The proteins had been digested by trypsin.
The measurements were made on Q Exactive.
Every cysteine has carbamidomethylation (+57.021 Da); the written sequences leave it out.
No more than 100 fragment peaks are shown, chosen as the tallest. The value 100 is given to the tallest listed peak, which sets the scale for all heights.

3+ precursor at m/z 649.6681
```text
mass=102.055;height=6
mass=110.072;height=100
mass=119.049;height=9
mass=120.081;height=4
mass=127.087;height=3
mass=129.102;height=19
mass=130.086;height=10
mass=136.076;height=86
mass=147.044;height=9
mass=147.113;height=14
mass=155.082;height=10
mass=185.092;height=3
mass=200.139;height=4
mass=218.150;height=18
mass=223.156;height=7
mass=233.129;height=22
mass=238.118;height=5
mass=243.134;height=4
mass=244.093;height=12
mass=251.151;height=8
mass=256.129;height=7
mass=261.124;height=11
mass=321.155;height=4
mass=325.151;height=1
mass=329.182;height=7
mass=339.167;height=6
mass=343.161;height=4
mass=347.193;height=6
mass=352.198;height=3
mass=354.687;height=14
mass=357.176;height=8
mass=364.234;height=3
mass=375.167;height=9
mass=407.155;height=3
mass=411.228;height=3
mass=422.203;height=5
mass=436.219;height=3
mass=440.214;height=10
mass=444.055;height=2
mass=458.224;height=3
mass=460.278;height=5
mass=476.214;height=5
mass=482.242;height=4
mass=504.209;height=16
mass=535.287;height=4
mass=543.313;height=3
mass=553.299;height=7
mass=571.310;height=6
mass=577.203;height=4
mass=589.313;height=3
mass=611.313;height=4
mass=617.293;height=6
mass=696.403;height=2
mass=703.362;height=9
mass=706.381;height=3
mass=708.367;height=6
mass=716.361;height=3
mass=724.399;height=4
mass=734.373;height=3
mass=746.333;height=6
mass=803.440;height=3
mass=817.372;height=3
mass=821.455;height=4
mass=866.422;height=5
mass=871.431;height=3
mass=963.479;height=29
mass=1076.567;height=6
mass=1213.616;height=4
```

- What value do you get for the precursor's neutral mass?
  Mass (neutral) 1945.982 Da, computed as (m/z − 1.00728) × 3.

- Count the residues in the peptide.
  17 residues in total.

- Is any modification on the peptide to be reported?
  No, there is none to report.

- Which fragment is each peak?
  - 147.11: y1
- 218.15: y2
- 347.19: y3
- 460.28: y4
- 589.31: y5
- 703.36: y6
- 866.42: y7
- 963.48: y8
- 482.24: y8++
- 1076.57: y9
- 1213.62: y10
- 261.12: b2
- 734.37: b7
- 871.43: b8
- 436.22: b8++
- 129.10: y1-H2O
- 130.09: y1-NH3
- 200.14: y2-H2O
- 329.18: y3-H2O
- 571.31: y5-H2O
- 716.36: b7-H2O
- 233.13: a2
- 706.38: a7
- 127.09: PG-CO internal
- 155.08: PG internal
- 223.16: IH-CO internal
- 238.12: PGT-H2O internal
- 243.13: EL internal
- 244.09: NE internal
- 251.15: IH internal
- 256.13: PGT internal
- 339.17: NEL-H2O internal
- 352.20: TIH internal
- 357.18: NEL internal
- 364.23: IHL internal
- 375.17: PYN internal
- 407.16: YNE internal
- 458.22: PGTTT internal
- 504.21: PYNE internal
- 617.29: PYNEL internal
- 746.33: PYNELE internal
- 102.06: immonium E
- 110.07: immonium H
- 136.08: immonium Y

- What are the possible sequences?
  YPGTTTIHLPYNELEAK
Reliability: 99%

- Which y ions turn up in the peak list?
  y1, y2, y3, y4, y5, y6, y7, y8, y9 and y10.

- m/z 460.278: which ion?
  It is y4 at m/z 460.278: the last 4 residues (LEAK), charge 1+.

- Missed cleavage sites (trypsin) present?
  No site was missed.

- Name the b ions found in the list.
  b2, b7 and b8.